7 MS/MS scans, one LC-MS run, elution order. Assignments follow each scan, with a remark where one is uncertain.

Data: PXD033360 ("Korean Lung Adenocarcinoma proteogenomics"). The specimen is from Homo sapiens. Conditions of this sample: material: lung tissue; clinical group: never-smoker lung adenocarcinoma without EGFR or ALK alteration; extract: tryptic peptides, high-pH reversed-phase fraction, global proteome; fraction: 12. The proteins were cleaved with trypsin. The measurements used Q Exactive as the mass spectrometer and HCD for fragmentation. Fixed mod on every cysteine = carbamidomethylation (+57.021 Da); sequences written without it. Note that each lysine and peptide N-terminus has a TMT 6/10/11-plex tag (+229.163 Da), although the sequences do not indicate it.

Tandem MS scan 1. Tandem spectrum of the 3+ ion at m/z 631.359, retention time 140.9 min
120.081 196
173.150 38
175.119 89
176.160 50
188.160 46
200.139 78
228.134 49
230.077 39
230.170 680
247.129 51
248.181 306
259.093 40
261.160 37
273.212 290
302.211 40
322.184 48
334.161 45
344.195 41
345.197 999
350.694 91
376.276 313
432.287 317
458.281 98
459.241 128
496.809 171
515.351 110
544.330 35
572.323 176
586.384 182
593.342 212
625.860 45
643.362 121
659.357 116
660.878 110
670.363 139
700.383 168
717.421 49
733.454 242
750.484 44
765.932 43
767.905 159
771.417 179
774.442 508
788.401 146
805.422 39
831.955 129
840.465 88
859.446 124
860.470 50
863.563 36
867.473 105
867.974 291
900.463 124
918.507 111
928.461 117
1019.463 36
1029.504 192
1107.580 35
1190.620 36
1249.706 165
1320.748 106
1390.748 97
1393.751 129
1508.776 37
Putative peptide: N(+0.98)NLAGAEELFARK
P(correct): 99%
Modifications: deamidation on N1
Intensity explained: 62%
Taxon: Homo sapiens
Marked peaks: 345.197 is b1, 230.170 is intact tag, 774.442 is y12++, 432.287 is y5++, 376.276 is y1, 733.454 is y4-NH3, 120.081 is imm. F, 1029.504 is b8, 586.384 is y3-NH3, 771.417 is b6, 572.323 is b3, 496.809 is y6++, 700.383 is b5, 1249.706 is y9, 459.241 is b2, 900.463 is b7, 643.362 is b4, 515.351 is y2-NH3, 660.878 is y10++, 1320.748 is y10, 200.139 is internal NL-CO, 228.134 is internal NL, 717.421 is y11++, 750.484 is y4, 765.932 is y12-NH3++, 302.211 is y3++, 259.093 is internal EE, 261.160 is internal LF, 863.563 is y5, 544.330 is a3

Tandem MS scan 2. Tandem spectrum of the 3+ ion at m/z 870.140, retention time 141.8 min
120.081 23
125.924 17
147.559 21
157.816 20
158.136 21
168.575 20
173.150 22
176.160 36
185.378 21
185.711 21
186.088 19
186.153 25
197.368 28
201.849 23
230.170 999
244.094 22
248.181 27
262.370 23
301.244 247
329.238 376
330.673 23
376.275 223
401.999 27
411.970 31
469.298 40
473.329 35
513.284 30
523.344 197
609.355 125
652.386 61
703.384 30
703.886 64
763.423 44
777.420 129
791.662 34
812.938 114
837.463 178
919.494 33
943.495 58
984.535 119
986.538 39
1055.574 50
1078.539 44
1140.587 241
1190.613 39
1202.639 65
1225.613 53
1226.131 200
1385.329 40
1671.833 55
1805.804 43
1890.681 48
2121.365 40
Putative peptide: VPD(-18.01)GKPENEFAFNAEFK
P(correct): 85%
Modifications: dehydration on D3
Intensity explained: 75%
Taxon: Homo sapiens
Marked peaks: 230.170 is intact tag, 329.238 is b1, 301.244 is a1, 1140.587 is y16++, 376.275 is y1, 523.344 is y2, 837.463 is y5, 777.420 is b10++, 609.355 is internal PD(-18.01)GK, 984.535 is y6, 812.938 is b11++, 1202.639 is y8, 703.886 is b9++, 652.386 is y3, 943.495 is b13++, 1671.833 is y12, 1055.574 is y7, 469.298 is b5++, 120.081 is imm. F, 244.094 is internal EN, 186.088 is internal NA

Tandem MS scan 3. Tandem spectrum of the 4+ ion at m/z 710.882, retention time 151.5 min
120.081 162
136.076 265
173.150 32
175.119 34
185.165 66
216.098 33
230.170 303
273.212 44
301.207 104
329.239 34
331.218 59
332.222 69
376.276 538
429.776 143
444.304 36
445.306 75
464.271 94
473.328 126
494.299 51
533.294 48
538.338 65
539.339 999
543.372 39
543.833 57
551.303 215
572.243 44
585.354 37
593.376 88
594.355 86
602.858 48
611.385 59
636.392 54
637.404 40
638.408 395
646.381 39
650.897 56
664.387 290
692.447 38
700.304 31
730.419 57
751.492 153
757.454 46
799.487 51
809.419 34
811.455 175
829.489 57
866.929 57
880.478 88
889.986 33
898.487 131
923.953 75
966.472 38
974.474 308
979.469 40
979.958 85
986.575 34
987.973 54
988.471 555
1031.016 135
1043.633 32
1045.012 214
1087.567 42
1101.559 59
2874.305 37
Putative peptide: AYSLFSYNTQGRDNELLVYK with an M+1 precursor
P(correct): 99%
Modifications: only the fixed ones
Intensity explained: 70%
Taxon: Homo sapiens
Marked peaks: 539.339 is y2, 988.471 is b15++, 376.276 is y1, 638.408 is y3, 230.170 is intact tag, 664.387 is b4, 136.076 is imm. Y, 551.303 is b3, 1045.012 is b16++, 811.455 is b5, 120.081 is imm. F, 751.492 is y4, 898.487 is b6, 301.207 is b1, 464.271 is b2, 880.478 is b6-H2O, 979.958 is b15-NH3++, 923.953 is b14++, 1101.559 is b17++, 866.929 is b13++, 636.392 is a4, 533.294 is b3-H2O, 273.212 is a1, 979.469 is b15-H2O++, 646.381 is b4-H2O, 809.419 is b12++, 216.098 is internal NT, 889.986 is y13++

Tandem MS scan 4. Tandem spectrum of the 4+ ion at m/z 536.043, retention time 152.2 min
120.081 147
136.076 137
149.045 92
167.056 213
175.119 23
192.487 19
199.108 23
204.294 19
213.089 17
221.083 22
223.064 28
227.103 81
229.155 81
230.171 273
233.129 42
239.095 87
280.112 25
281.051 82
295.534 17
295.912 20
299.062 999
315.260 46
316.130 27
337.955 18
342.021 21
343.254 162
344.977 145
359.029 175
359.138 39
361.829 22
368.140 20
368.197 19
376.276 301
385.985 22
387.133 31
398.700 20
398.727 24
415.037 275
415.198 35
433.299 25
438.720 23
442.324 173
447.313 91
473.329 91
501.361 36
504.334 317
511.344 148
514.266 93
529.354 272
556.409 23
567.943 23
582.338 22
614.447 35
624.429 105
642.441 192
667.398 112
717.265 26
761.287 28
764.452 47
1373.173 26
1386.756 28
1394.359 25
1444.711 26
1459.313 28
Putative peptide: IVSLPECFNSPYGAK with an M+1 precursor
P(correct): 95%
Modifications: only the fixed ones
Intensity explained: 45%
Taxon: Homo sapiens
Marked peaks: 504.334 is y3, 376.276 is y1, 230.171 is intact tag, 529.354 is b3, 642.441 is b4, 442.324 is b2, 343.254 is b1, 511.344 is b3-H2O, 120.081 is imm. F, 136.076 is imm. Y, 667.398 is y4, 624.429 is b4-H2O, 447.313 is y2, 764.452 is y5, 315.260 is a1, 501.361 is a3, 614.447 is a4, 387.133 is internal PEC

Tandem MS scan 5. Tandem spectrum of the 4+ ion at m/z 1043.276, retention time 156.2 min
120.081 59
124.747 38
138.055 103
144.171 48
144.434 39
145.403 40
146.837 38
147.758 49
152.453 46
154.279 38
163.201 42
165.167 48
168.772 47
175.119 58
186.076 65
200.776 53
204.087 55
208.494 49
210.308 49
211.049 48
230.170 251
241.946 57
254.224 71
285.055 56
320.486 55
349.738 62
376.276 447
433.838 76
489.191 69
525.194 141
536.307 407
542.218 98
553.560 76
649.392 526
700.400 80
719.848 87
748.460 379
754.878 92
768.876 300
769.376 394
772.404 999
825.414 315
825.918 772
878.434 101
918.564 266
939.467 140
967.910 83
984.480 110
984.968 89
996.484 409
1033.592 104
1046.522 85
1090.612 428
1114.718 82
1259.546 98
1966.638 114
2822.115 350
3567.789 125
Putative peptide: ALENDPDCRHVIPMNPNTNDLFNAVGDGIVLCK with an M+3 precursor
P(correct): 60%
Lower-ranked matches: ALENDPDCRHVIPMNPNTN(+0.98)DLFNAVGDGIVLCK with an M+2 precursor, 10%; ALENDPDCRHVIPMNPNTNDLFN(+0.98)AVGDGIVLCK with an M+2 precursor, 10%; ALENDPDCRHVIPMNPN(+0.98)TNDLFNAVGDGIVLCK with an M+2 precursor, 10%
The 1 Da shift has two readings: isotope or deamidation.
Taxon: Homo sapiens
Marked peaks for the first candidate: 772.404 is b5, 825.918 is b12++ M+1, 649.392 is y3, 376.276 is y1, 1090.612 is y8, 996.484 is b15++, 536.307 is y2, 769.376 is b11++ M+1, 748.460 is y4, 825.414 is b12++, 768.876 is b11++, 918.564 is y6, 230.170 is intact tag, 939.467 is b14++, 984.480 is b7, 1033.592 is y7, 542.218 is internal PNTND, 120.081 is imm. F

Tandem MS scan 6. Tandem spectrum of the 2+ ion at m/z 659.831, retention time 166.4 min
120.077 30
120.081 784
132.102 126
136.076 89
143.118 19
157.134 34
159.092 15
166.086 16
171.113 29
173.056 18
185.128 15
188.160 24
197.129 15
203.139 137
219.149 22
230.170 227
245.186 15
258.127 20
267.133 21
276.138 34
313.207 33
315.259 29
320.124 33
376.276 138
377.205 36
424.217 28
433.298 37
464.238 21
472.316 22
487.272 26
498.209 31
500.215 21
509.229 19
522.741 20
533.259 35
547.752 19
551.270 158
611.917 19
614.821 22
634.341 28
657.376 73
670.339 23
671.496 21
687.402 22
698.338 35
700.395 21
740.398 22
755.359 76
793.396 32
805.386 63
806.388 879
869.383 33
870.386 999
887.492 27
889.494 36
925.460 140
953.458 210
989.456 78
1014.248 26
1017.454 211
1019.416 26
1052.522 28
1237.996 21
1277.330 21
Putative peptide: M(+15.99)SSFGDFVAL
P(correct): 99%
Modifications: oxidation on M1
Intensity explained: 76%
Taxon: Homo sapiens
Marked peaks: 870.386 is b6, 806.388 is b6-CH4SO, 120.081 is imm. F, 230.170 is intact tag, 1017.454 is b7, 953.458 is b7-CH4SO, 551.270 is b3, 203.139 is y2, 132.102 is y1, 989.456 is a7, 755.359 is b5, 377.205 is b1, 533.259 is b3-H2O, 698.338 is b4, 320.124 is internal FGD, 171.113 is internal VA, 1052.522 is b8-CH4SO, 634.341 is b4-CH4SO, 487.272 is b3-CH4SO, 670.339 is a4, 464.238 is b2, 143.118 is internal VA-CO, 173.056 is internal GD, 185.128 is y2-H2O

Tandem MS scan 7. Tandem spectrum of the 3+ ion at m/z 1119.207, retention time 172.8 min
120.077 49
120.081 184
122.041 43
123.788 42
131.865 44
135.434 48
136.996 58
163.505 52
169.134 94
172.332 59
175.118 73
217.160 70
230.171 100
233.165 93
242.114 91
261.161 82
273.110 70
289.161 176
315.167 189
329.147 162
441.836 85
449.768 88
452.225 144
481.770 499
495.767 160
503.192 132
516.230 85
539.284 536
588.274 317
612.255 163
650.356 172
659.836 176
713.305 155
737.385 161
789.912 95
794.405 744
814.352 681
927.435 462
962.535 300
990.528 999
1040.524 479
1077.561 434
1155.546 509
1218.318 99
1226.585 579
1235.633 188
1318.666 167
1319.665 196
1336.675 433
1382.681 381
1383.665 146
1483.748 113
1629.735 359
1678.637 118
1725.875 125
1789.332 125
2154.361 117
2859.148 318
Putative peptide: LFCSGPVSSATFLESCGVADLITTCYGGR with an M+1 precursor
P(correct): 99%
Modifications: only the fixed ones
Intensity explained: 68%
Taxon: Homo sapiens
Marked peaks: 990.528 is b7, 794.405 is b5, 814.352 is y7, 1226.585 is y11, 1155.546 is y10, 1040.524 is y9, 927.435 is y8, 1077.561 is b8, 1336.675 is b11, 1382.681 is y13, 1629.735 is y15, 962.535 is a7, 1319.665 is b11-H2O M+1, 1235.633 is b10, 120.081 is imm. F, 289.161 is y3, 650.356 is b3, 1318.666 is b11-H2O, 612.255 is y5, 737.385 is b4, 713.305 is y6, 452.225 is y4, 1725.875 is b14, 1483.748 is b12, 230.171 is intact tag, 233.165 is internal FL-CO, 242.114 is internal SGP, 261.161 is internal FL, 175.118 is y1